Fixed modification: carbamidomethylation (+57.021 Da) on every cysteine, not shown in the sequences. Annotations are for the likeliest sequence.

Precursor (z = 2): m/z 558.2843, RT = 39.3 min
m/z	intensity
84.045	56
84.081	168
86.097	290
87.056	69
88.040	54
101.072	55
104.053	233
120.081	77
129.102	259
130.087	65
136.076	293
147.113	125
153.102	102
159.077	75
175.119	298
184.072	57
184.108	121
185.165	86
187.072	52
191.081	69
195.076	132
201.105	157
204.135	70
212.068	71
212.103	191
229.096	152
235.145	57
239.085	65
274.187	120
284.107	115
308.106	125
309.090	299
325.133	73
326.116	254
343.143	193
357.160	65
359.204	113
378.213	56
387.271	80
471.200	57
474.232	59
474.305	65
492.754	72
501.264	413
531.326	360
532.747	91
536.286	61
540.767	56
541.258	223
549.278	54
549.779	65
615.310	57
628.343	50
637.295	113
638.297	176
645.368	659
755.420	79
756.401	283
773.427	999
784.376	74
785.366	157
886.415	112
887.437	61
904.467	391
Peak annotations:
* 175.119 = y1
* 274.187 = y2
* 387.271 = y3
* 474.305 = y4
* 531.326 = y5
* 645.368 = y6
* 773.427 = y7
* 904.467 = y8
* 501.264 = y9++
* 212.103 = b2
* 343.143 = b3
* 471.200 = b4
* 628.343 = y6-NH3
* 755.420 = y7-H2O
* 756.401 = y7-NH3
* 378.213 = y7-H2O++
* 887.437 = y8-NH3
* 492.754 = y9-NH3++
* 195.076 = b2-NH3
* 325.133 = b3-H2O
* 326.116 = b3-NH3
* 87.056 = a1
* 184.108 = a2
* 549.278 = prec-H2O++
* 357.160 = internal PMQ
* 84.045 = Imm-Q-NH3
* 86.097 = Imm-L/I
* 101.072 = Imm-Q
* 104.053 = Imm-M
* 549.779 = prec-H2O++ iso1
Matches:
1. NPMQNGSIVR	near certain
Chemical formula: C45H78N16O15S
Calculated monoisotopic mass: 1114.5553 Da
Species: Segatella baroniae
Neutral mass: 1114.554 Da
Order not fixed by the main ion series: none

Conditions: Material from Segatella baroniae B14 was analysed. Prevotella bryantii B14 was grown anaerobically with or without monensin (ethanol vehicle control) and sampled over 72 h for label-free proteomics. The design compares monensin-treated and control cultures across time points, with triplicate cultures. Sample conditions: strain: B14; material: cells; medium: M2-B. Proteins were cut into peptides with trypsin. The measurements used Q Exactive HF as the mass spectrometer and HCD for fragmentation.